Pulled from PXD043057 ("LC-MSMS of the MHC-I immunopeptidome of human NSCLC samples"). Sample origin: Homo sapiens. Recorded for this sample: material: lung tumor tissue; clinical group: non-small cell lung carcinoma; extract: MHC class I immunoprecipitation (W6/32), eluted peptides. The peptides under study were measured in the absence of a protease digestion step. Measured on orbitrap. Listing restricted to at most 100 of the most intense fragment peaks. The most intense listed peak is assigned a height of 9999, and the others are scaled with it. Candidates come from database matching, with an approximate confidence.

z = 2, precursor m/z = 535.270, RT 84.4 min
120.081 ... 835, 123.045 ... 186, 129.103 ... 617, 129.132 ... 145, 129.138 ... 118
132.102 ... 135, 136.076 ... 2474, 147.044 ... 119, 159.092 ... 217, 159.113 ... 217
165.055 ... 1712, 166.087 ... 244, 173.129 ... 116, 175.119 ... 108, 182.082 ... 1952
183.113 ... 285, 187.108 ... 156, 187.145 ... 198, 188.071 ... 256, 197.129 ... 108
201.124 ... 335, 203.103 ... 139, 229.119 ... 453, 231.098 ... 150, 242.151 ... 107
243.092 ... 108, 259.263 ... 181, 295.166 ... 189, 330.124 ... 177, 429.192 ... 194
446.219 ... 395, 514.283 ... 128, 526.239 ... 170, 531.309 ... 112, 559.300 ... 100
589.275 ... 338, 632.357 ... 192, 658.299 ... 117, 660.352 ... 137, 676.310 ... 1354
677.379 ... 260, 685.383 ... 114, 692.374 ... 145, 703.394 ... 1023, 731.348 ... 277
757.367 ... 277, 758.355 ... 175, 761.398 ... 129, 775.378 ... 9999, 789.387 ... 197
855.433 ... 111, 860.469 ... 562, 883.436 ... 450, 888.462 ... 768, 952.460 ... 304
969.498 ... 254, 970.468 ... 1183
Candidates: {"VSCRITDLY": "99%"}
PTMs: none
Elemental formula: C46H76N12O15S
Explained intensity: 65%
Order not shown by the fragments: C3-R4
Peaks accounted for: imm(Y) = 136.076; a2 = 159.113; y1 = 182.082; b2 = 187.108; int DL-CO = 201.124; int DL = 229.119; y2 = 295.166; b4-NH3 = 429.192; b4 = 446.219; a5 = 531.309; b5 = 559.300; a6 = 632.357; b6 = 660.352; b7-H2O = 757.367; b7-NH3 = 758.355; b7 = 775.378; a8 = 860.469; y7 = 883.436; b8 = 888.462; y8-H2O = 952.460; y8 = 970.468